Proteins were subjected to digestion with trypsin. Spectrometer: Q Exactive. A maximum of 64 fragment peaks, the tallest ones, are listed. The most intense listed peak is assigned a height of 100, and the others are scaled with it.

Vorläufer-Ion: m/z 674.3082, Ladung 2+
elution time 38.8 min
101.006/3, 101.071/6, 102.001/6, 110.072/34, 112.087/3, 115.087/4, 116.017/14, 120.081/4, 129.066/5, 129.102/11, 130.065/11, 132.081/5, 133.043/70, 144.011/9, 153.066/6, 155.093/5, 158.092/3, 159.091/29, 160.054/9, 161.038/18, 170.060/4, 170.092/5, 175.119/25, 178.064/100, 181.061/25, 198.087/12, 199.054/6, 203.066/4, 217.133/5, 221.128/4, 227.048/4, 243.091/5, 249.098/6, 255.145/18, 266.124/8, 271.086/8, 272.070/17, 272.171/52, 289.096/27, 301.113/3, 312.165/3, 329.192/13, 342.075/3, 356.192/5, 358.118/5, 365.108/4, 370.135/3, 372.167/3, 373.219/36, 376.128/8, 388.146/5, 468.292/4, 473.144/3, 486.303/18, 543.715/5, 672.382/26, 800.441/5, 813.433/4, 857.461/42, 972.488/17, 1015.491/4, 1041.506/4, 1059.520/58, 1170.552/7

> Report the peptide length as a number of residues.
Peptide length = 11 residues.

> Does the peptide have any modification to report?
Yes. Modification entry: carbamidomethylation on C1 and deamidation on N4.

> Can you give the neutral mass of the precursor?
From (m/z − 1.00728) × 2 we get 1346.602 Da.

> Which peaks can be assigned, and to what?
175.119 y1
272.171 y2
373.219 y3
486.303 y4
672.382 y5
800.441 y6
857.461 y7
972.488 y8
1059.520 y9
289.096 b2
376.128 b3
158.092 y1-17
255.145 y2-17
356.192 y3-17
468.292 y4-18
1041.506 y9-18
1170.552 y10-17
271.086 b2-18
272.070 b2-17
358.118 b3-18
473.144 b4-18
133.043 a1
203.066 SN(+0.98) internal
301.113 N(+0.98)GQ internal
372.167 GQW internal
388.146 QSN(+0.98)G internal
101.071 Imm-Q
112.087 Imm-R-17
159.091 Imm-W

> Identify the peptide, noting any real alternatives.
C(+57.02)QSN(+0.98)GQWLTPR (firm, 99%)

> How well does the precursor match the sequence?
The m/z should be 674.3091 in theory, so the error is -1.4 ppm.

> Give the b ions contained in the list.
b2 and b3.

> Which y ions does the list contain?
y1, y2, y3, y4, y5, y6, y7, y8 and y9.